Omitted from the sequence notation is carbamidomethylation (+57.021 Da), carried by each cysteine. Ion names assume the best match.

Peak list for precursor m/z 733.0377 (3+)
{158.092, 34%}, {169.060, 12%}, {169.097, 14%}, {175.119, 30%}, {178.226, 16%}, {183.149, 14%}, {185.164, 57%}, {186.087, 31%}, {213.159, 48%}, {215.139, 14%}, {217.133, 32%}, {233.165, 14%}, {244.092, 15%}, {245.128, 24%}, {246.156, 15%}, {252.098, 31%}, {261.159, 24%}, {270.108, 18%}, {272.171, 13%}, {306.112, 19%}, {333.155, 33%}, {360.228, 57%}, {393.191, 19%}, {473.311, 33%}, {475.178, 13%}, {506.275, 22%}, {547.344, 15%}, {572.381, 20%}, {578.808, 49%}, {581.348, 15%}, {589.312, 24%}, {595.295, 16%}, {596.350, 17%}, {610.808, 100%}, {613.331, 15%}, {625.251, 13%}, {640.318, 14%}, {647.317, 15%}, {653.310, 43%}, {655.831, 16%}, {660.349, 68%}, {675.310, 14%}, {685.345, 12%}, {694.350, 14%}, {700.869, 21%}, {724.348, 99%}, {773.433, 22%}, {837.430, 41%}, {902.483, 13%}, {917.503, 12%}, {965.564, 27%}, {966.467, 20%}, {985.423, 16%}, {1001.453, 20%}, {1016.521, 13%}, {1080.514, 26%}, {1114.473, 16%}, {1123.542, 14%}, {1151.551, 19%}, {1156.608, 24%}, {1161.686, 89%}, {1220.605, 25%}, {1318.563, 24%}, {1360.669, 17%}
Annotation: 175.119 (y1), 246.156 (y2), 393.191 (y3), 506.275 (y4), 653.310 (y5), 724.348 (y6), 837.430 (y7), 966.467 (y8), 1080.514 (y9), 1151.551 (y10), 213.159 (b2), 360.228 (b3), 473.311 (b4), 572.381 (b5), 917.503 (b9), 1360.669 (b13), 158.092 (y1-NH3), 245.128 (y4-NH3++), 589.312 (y5-CH4SO), 660.349 (y6-CH4SO), 773.433 (y7-CH4SO), 1016.521 (y9-CH4SO), 675.310 (y12-H2O++), 185.164 (a2)
Peptide matches:
1. VIFLVNSGSEANELAM[Oxidation]LM[Oxidation]AR, probability 0.99
Precursor mass error: -0.3 ppm
Explained intensity: 46%
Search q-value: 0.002
Protein: Alanine--glyoxylate aminotransferase 2, mitochondrial (AGXT2, Q9BYV1)
Species: Homo sapiens
Neutral mass: 2196.091 Da
Order not shown by the fragments: V1-I2, N6-S9

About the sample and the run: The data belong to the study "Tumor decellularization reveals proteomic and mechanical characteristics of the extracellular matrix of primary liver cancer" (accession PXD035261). The sample was obtained from Homo sapiens. Protease used: trypsin. Spectra were acquired by HCD fragmentation; the instrument was Orbitrap Fusion Lumos.